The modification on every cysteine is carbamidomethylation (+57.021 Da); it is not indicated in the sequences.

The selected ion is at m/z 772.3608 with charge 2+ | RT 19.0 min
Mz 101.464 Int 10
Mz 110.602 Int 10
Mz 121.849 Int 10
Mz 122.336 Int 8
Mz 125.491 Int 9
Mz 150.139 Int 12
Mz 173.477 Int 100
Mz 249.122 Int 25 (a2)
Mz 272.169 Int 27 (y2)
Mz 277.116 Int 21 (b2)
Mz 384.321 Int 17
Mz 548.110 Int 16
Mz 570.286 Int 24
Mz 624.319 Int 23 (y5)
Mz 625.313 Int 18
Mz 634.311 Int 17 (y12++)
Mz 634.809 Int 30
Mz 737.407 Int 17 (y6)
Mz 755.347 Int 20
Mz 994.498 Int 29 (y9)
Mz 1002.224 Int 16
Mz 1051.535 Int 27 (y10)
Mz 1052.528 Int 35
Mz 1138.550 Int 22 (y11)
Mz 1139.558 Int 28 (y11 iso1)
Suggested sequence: FEESGGAEIQSHPR
Match confidence: near certain
Chemical formula: C65H98N20O24
Theoretical neutral mass: 1542.7063 Da
Precursor error: +0.5 ppm
Matched intensity: 41%

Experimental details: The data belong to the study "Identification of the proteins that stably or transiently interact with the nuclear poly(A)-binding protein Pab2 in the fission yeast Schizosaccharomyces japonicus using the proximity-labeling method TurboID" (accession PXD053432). The specimen is from Schizosaccharomyces japonicus. Recorded for this sample: material: vegetative cells; genotype: Pab2-TurboID fusion; treatment: bait: Pab2-TurboID proximity labeling; extract: streptavidin enrichment of biotinylated proteins. Proteolytic enzyme: trypsin. The spectra come from Orbitrap Fusion, and fragmentation was by HCD.